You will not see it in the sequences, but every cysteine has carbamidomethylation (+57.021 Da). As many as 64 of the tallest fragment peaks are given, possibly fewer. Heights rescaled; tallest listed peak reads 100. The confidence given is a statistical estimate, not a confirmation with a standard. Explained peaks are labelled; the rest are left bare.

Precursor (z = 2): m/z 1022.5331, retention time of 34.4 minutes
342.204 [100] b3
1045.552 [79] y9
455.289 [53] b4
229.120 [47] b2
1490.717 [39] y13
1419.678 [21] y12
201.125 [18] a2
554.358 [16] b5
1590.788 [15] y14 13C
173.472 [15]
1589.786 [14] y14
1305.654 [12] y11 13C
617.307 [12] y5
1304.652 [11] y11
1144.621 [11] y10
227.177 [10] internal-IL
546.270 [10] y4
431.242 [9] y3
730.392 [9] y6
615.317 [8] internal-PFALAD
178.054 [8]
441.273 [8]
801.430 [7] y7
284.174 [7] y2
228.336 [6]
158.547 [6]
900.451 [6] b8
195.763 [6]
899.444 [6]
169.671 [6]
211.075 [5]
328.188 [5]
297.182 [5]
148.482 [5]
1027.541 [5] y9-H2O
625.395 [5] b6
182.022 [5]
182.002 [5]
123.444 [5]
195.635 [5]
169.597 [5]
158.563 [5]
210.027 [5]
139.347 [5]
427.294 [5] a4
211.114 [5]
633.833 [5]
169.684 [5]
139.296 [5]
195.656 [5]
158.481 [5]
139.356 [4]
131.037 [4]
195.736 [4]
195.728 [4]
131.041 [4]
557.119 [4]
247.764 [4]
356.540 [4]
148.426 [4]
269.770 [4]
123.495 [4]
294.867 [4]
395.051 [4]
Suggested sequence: DILLVADCVPFALADFHK (prob. 99%)
Modifications: only the fixed ones
Mass error: +0.8 ppm
Share of listed intensity explained: 72%
Backbone bonds with an ion: 14 of 17
From protein: 4Fe-4S ferredoxin (KsCSTR_40350, Q1Q7P0)
Order not shown by the fragments: D1-I2, P10-F11, H17-K18

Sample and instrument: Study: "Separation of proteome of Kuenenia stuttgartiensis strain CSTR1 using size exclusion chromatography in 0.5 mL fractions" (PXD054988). Sample species: Candidatus Kuenenia stuttgartensis. The digestion used trypsin. Tandem mass spectra were obtained on Orbitrap Fusion by means of HCD fragmentation.